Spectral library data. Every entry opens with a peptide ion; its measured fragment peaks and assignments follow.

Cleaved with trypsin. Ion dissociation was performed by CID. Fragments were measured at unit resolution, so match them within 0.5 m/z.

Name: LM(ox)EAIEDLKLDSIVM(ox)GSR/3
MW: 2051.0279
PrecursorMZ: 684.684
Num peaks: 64
261.0 8 b2
390.1 14 b3
396.1 24
396.8 9
456.1 13
460.1 12
461.1 9
466.0 8
506.0 10
514.8 18
531.1 14
565.2 18 y5
566.4 8 y5 isotope
574.3 15 b5
598.4 10
599.3 10
602.2 12
617.7 29
618.9 28
620.2 10
625.0 9
640.3 8
644.6 23 b11 2+
645.4 12
646.7 12
653.7 88
654.7 32
657.2 12
662.2 17
663.4 33
667.2 13
668.2 14
670.2 10
671.8 10
673.5 15
674.3 12
675.7 26 y12 2+
677.0 12
678.1 11
698.1 8
718.2 27
719.1 13
731.1 16
739.8 25 y13 2+
740.7 8
748.1 38
749.0 14
765.0 14
791.1 21
792.1 10
796.4 25 y14 2+
797.7 36
800.0 29
801.1 29
807.4 8
831.8 26 y15 2+
832.7 15
874.9 10
887.7 13
896.1 31 b16 2+
896.8 100 y16 2+
897.8 25
970.8 10
1128.5 10
ID confidence: 0.99